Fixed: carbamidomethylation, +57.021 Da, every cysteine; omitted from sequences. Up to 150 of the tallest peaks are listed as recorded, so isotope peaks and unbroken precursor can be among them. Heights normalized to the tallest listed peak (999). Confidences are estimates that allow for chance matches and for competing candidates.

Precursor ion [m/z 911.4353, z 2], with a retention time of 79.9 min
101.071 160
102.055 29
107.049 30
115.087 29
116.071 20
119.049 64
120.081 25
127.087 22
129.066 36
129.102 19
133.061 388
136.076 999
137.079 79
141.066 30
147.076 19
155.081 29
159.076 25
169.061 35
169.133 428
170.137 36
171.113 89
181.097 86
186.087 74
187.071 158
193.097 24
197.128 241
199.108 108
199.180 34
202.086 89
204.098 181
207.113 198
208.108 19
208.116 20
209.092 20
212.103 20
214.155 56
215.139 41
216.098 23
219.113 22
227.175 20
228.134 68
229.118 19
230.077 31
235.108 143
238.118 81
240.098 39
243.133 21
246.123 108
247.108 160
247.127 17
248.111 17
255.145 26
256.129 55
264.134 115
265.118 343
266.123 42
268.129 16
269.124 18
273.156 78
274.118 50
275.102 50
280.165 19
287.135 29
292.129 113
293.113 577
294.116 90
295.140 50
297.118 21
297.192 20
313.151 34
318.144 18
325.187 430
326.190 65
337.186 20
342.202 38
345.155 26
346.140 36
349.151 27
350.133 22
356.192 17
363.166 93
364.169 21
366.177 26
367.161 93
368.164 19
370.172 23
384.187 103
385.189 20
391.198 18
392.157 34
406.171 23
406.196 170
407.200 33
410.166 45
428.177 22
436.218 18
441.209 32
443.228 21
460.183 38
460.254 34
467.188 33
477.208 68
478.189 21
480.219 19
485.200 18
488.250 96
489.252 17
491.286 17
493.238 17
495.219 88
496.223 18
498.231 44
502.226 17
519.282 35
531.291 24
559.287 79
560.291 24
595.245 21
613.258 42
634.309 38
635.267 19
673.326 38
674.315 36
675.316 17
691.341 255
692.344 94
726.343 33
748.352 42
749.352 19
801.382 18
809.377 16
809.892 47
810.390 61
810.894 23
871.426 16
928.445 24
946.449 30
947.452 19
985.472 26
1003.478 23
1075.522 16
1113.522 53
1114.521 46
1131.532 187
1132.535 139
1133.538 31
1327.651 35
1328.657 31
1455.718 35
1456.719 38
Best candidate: YEILDGGPTGQPVQYAN
Confidence: very high, 99%
Other candidates: none found
Mods: none
Calculated monoisotopic mass: 1820.8581 Da
Matched intensity: 76%
Bond coverage: 12 of 16
Observed mass: 1820.856 Da
Ions assigned: y1 133.06; y2 204.10; y3 367.16; y4 495.22; b2 293.11; b3 406.20; b4 519.28; b5 634.31; b7 748.35; b9 946.45; b10 1003.48; b11 1131.53; b13 1327.65; b14 1455.72; y2-H2O 186.09; y2-NH3 187.07; y3-H2O 349.15; y3-NH3 350.13; y4-H2O 477.21; y4-NH3 478.19; y6-NH3 674.32; b2-H2O 275.10; b9-H2O 928.45; b10-H2O 985.47; b11-H2O 1113.52; a2 265.12; a4 491.29; int. GP-CO 127.09; int. TG-H2O 141.07; int. GP 155.08; int. TG 159.08; int. PV-CO 169.13; int. PT-CO 171.11; int. PT-H2O 181.10; int. PV 197.13; int. PT 199.11; int. IL-CO 199.18; int. YA-CO 207.11; int. GGP 212.10; int. EI-CO 215.14; int. IL 227.18; int. VQ 228.13; int. LD 229.12; int. DGG 230.08; int. YA 235.11; int. GPT-H2O 238.12; int. EI 243.13; int. GPT 256.13; int. QY-CO 264.13; int. TGQ-H2O 269.12; int. TGQ 287.14; int. QY 292.13; int. GGPT 313.15; int. QPV 325.19; int. ILD 342.20; int. QYA 363.17; int. PTGQ 384.19; int. VQY 391.20; int. PVQY 488.25; int. PVQYA 559.29; Q immonium 101.07; E immonium 102.06; Y immonium 136.08; Y immonium 13C 137.08; int. PV-CO 13C 170.14; int. YA-CO 13C 208.12; a2 13C 266.12; b2 13C 294.12; int. QPV 13C 326.19; int. QYA 13C 364.17; y3 13C 368.16; int. PTGQ 13C 385.19; b3 13C 407.20; int. PVQY 13C 489.25; y4 13C 496.22; int. PVQYA 13C 560.29; y6-NH3 13C 675.32; b7 13C 749.35; b9 13C 947.45; b11-H2O 13C 1114.52; b11 13C 1132.54; b11 13C2 1133.54; b13 13C 1328.66; b14 13C 1456.72

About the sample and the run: Taxon: Brugia malayi. The sample: material: microfilariae; time: microfilariae; treatment: PNGase F deglycosylation in 18O water; extract: total tryptic peptides (no enrichment). Proteolysis was carried out with trypsin. Acquisition: HCD on Q Exactive.